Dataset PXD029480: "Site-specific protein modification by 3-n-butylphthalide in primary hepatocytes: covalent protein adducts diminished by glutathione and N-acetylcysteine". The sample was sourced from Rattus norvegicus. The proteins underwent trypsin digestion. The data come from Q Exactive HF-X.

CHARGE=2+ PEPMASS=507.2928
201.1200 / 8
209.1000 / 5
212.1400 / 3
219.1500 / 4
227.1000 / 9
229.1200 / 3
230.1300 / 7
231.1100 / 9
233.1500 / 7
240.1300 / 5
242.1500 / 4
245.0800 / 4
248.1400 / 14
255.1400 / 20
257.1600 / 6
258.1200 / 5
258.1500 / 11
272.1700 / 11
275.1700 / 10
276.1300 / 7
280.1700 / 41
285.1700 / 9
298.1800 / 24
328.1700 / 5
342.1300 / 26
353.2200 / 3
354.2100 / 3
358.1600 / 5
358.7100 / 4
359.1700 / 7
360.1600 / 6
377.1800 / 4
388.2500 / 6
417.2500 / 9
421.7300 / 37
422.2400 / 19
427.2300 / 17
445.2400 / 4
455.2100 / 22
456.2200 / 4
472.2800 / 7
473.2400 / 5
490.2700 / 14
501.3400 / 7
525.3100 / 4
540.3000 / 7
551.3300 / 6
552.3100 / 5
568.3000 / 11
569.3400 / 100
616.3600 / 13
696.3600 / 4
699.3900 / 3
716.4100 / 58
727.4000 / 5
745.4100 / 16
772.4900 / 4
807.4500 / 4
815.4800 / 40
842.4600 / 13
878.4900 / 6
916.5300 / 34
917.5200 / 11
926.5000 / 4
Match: PTVFPTVPR
Match probability: 99%
Close rivals: none in contention
Modifications: none; Molecular formula: C48H76N12O12; Theoretical neutral mass: 1012.5706 Da; Precursor error: +0.5 ppm; Bonds covered: 6 of 8; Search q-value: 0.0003; Measured neutral mass: 1012.571 Da; Residues the ladder does not order: T6-V7, P8-R9
Explained peaks:
272.1700: y2
280.1700: b3-H2O
285.1700: y5++
298.1800: b3
354.2100: y3-NH3
358.7100: y6++
417.2500: a4
427.2300: b4-H2O
445.2400: b4
472.2800: y4
551.3300: y5-H2O
552.3100: y5-NH3
569.3400: y5
699.3900: y6-NH3
716.4100: y6
815.4800: y7
916.5300: y8